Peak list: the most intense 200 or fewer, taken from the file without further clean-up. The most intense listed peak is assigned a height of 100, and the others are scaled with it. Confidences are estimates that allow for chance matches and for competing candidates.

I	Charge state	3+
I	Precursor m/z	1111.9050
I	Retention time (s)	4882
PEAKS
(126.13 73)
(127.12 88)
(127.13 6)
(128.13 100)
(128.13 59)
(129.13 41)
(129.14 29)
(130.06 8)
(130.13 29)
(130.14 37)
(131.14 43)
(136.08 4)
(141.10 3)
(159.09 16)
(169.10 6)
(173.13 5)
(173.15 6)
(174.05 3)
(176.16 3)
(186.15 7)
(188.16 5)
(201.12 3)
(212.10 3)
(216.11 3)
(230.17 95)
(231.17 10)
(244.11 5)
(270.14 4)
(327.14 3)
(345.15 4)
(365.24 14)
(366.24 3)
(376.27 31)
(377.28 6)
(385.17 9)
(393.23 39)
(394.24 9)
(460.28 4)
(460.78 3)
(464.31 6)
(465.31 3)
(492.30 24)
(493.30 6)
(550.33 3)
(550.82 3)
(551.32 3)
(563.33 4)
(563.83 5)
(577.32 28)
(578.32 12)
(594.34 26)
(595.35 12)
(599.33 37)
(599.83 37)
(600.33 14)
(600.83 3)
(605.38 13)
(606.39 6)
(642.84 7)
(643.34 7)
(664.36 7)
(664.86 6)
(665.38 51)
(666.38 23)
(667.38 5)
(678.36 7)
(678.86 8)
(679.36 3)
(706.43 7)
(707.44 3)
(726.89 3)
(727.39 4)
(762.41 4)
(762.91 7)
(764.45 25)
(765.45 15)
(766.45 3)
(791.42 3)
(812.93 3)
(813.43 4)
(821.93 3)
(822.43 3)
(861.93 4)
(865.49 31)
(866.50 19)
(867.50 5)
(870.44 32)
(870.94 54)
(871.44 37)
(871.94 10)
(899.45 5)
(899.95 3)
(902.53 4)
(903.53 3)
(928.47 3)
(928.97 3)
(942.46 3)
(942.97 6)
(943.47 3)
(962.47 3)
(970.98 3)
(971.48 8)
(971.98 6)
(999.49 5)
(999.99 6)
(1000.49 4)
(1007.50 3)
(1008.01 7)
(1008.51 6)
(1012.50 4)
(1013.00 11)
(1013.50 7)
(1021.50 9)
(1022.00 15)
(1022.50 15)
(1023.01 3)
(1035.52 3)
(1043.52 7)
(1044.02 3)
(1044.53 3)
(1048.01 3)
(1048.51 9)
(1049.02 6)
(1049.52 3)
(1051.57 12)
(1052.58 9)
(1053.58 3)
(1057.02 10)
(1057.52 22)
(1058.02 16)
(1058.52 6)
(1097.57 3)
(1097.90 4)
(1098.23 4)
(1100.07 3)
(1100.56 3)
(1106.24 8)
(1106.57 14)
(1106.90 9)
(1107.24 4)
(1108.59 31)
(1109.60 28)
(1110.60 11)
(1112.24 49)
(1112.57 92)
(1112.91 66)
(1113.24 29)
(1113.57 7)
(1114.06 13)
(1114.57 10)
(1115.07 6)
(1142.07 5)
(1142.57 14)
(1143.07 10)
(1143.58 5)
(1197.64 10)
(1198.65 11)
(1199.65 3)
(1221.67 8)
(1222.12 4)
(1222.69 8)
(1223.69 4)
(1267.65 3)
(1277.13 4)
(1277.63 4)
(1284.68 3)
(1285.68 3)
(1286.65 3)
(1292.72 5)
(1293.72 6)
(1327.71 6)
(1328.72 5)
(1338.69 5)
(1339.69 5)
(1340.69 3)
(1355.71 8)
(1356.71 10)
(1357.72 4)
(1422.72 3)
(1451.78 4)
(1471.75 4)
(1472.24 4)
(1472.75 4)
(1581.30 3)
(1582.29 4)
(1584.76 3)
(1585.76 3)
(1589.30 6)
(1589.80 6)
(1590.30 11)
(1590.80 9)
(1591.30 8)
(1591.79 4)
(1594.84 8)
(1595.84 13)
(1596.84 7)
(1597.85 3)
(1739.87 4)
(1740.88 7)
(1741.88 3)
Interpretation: (tmt)-YVLTGRYDSAPATDGSGTALGWTVAW(diox)K(tmt) - 90%
Precursor mass error: -4.5 ppm
Explained intensity: 76%
Source protein: Streptavidin (P22629)
Taxon: Streptomyces avidinii
Precursor neutral mass: 3332.693 Da
Order not fixed by the main ion series: G5-R6, Y7-D8, G15-S16
Annotated peaks:
126.13 → reporter ion
127.12 → reporter ion
127.13 → reporter ion
128.13 → reporter ion
128.13 → reporter ion
129.13 → reporter ion
129.14 → reporter ion
130.13 → reporter ion
130.14 → reporter ion
131.14 → reporter ion
136.08 → immonium Y
141.10 → int. AP-CO
159.09 → immonium W
169.10 → int. AP
173.13 → int. TV-CO
201.12 → int. TV
216.11 → int. GW-CO
230.17 → cleaved tag
231.17 → cleaved tag M+1
244.11 → int. GW
270.14 → int. PAT
327.14 → int. GWT-H2O
345.15 → int. GWT
365.24 → a1
366.24 → a1 M+1
376.27 → y1
377.28 → y1 M+1
385.17 → int. PATD
393.23 → b1
394.24 → b1 M+1
460.28 → b6^2
460.78 → b6^2 M+1
464.31 → a2
465.31 → a2 M+1
492.30 → b2
493.30 → b2 M+1
577.32 → y2-NH3
578.32 → y2-NH3 M+1
594.34 → y2
595.35 → y2 M+1
599.33 → b8^2
599.83 → b8^2 M+1
600.33 → b8^2 M+2
600.83 → b8^2 M+3
605.38 → b3
606.39 → b3 M+1
642.84 → b9^2
643.34 → b9^2 M+1
665.38 → y3
666.38 → y3 M+1
667.38 → y3 M+2
678.36 → b10^2
678.86 → b10^2 M+1
679.36 → b10^2 M+2
706.43 → b4
707.44 → b4 M+1
726.89 → b11^2
727.39 → b11^2 M+1
762.41 → b12^2
762.91 → b12^2 M+1
764.45 → y4
765.45 → y4 M+1
766.45 → y4 M+2
812.93 → b13^2
813.43 → b13^2 M+1
861.93 → b14-NH3^2
865.49 → y5
866.50 → y5 M+1
867.50 → y5 M+2
870.44 → b14^2
870.94 → b14^2 M+1
871.44 → b14^2 M+2
871.94 → b14^2 M+3
902.53 → b6-NH3
903.53 → b6-NH3 M+1
942.46 → b16^2
962.47 → b17-NH3^2
970.98 → b17^2
1012.50 → b18-H2O^2
1013.00 → b18-NH3^2
1013.50 → b18-NH3^2 M+1
1021.50 → b18^2
1022.00 → b18^2 M+1
1022.50 → b18^2 M+2
1023.01 → b18^2 M+3
1048.01 → b19-H2O^2
1048.51 → b19-NH3^2
1049.02 → b19-NH3^2 M+1
1049.52 → b19-NH3^2 M+2
1051.57 → y6
1052.58 → y6 M+1
1053.58 → y6 M+2
1057.02 → b19^2
1057.52 → b19^2 M+1
1058.02 → b19^2 M+2
1058.52 → b19^2 M+3
1106.24 → prec-NH3^3
1106.57 → prec-NH3^3 M+1
1106.90 → prec-NH3^3 M+2
1107.24 → prec-NH3^3 M+3
1108.59 → y7
1109.60 → y7 M+1
1110.60 → y7 M+2
1142.07 → b21^2
1197.64 → b8
1198.65 → b8 M+1
1199.65 → b8 M+2
1221.67 → y8
1267.65 → b9-NH3
1277.13 → b23-NH3^2
1277.63 → b23-NH3^2 M+1
1284.68 → b9
1285.68 → b9 M+1
1292.72 → y9
1293.72 → y9 M+1
1327.71 → a10
1328.72 → a10 M+1
1338.69 → b10-NH3
1339.69 → b10-NH3 M+1
1340.69 → b10-NH3 M+2
1355.71 → b10
1356.71 → b10 M+1
1357.72 → b10 M+2
1594.84 → y13
1595.84 → y13 M+1
1596.84 → y13 M+2
1597.85 → y13 M+3
1739.87 → b14
1740.88 → b14 M+1
1741.88 → b14 M+2

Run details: Material from Mus musculus was analysed. Proteins were cut into peptides with trypsin. MS2 spectra: HCD, acquired on Q Exactive Plus.